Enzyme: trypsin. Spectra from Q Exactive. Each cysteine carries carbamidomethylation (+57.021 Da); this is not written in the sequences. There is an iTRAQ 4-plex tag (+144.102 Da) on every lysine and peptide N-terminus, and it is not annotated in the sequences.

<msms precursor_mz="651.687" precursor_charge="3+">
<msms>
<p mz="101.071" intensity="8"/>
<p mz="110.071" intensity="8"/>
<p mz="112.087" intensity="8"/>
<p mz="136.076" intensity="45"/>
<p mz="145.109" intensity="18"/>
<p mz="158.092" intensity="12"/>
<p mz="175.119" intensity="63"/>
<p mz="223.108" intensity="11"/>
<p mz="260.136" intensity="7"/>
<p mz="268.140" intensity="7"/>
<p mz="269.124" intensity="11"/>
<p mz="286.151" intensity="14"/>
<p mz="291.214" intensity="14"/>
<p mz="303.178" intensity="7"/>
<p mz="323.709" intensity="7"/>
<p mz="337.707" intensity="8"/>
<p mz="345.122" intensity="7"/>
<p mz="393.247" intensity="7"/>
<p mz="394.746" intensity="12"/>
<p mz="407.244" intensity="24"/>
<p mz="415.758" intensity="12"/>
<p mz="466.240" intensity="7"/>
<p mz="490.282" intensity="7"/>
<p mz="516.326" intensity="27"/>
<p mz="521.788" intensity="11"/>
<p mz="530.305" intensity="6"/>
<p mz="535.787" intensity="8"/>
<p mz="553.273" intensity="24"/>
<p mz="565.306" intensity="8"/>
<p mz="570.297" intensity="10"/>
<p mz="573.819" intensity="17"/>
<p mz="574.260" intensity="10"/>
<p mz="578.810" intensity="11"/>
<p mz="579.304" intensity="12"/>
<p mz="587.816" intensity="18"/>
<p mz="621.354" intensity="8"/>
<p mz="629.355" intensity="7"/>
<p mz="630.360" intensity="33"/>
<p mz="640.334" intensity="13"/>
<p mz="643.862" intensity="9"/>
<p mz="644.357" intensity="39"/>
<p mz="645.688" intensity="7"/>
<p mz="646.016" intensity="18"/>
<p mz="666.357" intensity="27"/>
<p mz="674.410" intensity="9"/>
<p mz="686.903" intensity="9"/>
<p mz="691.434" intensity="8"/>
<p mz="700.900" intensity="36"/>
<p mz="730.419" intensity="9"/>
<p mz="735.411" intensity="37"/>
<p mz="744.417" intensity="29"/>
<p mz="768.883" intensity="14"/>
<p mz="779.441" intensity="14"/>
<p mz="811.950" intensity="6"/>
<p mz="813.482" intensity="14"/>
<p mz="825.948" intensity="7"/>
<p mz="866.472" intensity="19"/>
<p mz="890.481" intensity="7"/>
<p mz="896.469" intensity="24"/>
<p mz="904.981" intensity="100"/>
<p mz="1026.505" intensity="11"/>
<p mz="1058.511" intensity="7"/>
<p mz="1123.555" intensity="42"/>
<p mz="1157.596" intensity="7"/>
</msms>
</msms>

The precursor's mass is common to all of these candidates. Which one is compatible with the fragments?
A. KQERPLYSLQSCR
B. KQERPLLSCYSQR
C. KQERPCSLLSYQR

C = KQERPCSLLSYQR. Matched b and y ions per candidate: 8 for A, 12 for B and 19 for C.

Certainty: 99%
Marked peaks:
101.071	Q immonium
112.087	R-NH3 immonium
136.076	Y immonium
145.109	intact tag
158.092	y1-NH3
175.119	y1
286.151	y2-NH3
303.178	y2
337.707	b3 2+
345.122	internal PCS
407.244	b4-NH3 2+
415.758	b4 2+
466.240	y3
535.787	b6-NH3 2+
553.273	y4
578.810	b7-H2O 2+
579.304	b7-NH3 2+
587.816	b7 2+
640.334	y10 2+
644.357	b8 2+
645.688	prec-H2O 3+
646.016	prec-NH3 3+
666.357	y5
674.410	b3
700.900	b9 2+
735.411	b10-H2O 2+
744.417	b10 2+
768.883	y12 2+
779.441	y6
813.482	b4-NH3
825.948	b11 2+
866.472	y7
1026.505	y8
1123.555	y9
1157.596	b7-NH3